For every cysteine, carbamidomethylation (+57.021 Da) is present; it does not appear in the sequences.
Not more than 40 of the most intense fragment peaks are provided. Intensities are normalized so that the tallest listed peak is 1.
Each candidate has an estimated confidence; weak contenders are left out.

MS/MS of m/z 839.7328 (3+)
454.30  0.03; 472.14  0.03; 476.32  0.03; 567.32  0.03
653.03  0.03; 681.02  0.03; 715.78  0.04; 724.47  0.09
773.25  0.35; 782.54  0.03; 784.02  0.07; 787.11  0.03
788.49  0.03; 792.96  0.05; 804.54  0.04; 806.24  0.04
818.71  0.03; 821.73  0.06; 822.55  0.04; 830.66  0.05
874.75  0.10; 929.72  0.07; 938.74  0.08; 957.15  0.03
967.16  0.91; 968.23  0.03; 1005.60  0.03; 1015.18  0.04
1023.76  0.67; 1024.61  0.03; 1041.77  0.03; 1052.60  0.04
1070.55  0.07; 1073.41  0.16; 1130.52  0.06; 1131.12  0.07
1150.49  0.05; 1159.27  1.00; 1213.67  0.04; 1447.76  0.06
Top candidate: TVGDVIGQYHPHGDSSVYEAMVR
Chance of being right: 99%
Formula: C109H165N31O36S | Monoisotopic mass: 2516.1754 Da | Precursor mass error: +0.5 ppm | Intensity explained: 85% | Cleavages seen: 14 of 22 | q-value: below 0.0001 | Protein match: DNA topoisomerase 4 subunit A (parC, Q93KF4) | Residues: 66-88 | Protein's organism: Staphylococcus aureus | Measured neutral mass: 2516.177 Da
What each peak is: y4 = 476.32; y9 = 1041.77; y11 = 1213.67; y13 = 1447.76; y13^2 = 724.47; y14^2 = 792.96; y15^2 = 874.75; y16^2 = 938.74; y17^2 = 967.16; y18^2 = 1023.76; y19^2 = 1073.41; y20^2 = 1130.52; y21^2 = 1159.27; y21^3 = 773.25; b5 = 472.14; b10 = 1070.55; b12^2 = 653.03; b15^2 = 782.54; b18^2 = 957.15; y14-18^2 = 784.02; b5-18 = 454.30; b6-18 = 567.32; b10-18 = 1052.60

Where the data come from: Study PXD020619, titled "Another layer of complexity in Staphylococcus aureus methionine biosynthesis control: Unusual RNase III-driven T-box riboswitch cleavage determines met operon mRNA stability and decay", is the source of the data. Sampled organism(s): Staphylococcus aureus subsp. aureus str. Newman. Protease for the digest: trypsin. Spectra were acquired by CID fragmentation. Low-resolution MS/MS; allow 0.5 m/z on fragment masses.